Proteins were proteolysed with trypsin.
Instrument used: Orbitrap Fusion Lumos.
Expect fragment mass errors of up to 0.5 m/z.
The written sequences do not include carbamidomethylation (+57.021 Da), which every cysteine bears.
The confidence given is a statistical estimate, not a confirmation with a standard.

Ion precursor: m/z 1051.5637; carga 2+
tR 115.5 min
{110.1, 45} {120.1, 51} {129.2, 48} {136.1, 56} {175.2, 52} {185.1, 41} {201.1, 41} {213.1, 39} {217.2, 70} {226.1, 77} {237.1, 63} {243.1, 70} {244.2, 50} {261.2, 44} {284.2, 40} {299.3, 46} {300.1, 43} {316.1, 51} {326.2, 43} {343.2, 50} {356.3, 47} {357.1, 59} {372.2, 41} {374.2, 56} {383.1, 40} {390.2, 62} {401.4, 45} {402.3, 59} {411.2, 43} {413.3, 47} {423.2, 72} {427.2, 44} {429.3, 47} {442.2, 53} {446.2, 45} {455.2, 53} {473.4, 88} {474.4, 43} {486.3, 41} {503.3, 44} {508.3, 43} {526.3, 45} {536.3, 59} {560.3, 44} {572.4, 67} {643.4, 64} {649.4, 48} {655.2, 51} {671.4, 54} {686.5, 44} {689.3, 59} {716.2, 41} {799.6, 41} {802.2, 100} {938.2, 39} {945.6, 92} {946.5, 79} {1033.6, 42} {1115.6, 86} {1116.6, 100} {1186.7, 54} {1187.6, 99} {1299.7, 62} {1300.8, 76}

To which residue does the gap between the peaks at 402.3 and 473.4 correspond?
A gap of 71.1 fits alanine (A), residue mass 71.0.

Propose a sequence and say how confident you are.
  M[Oxidation]LLADAEARISLLESAAGVR | 0.90
  LMEEEGILAGISSGAAVAAALK selected as M+1 | 0.05
More than one sequence is compatible with the scan.

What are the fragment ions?
1187.6 is b11, 473.4 is y5, 1115.6 is y11, 1300.8 is b12, 243.1 is b2-H2O, 689.3 is y7, 402.3 is y4, 374.2 is b3, 455.2 is y5-H2O, 175.2 is y1, 120.1 is a1, 427.2 is b4-H2O, 261.2 is b2, 560.3 is y6 or b5

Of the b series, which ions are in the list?
b2, b3, b11 and b12.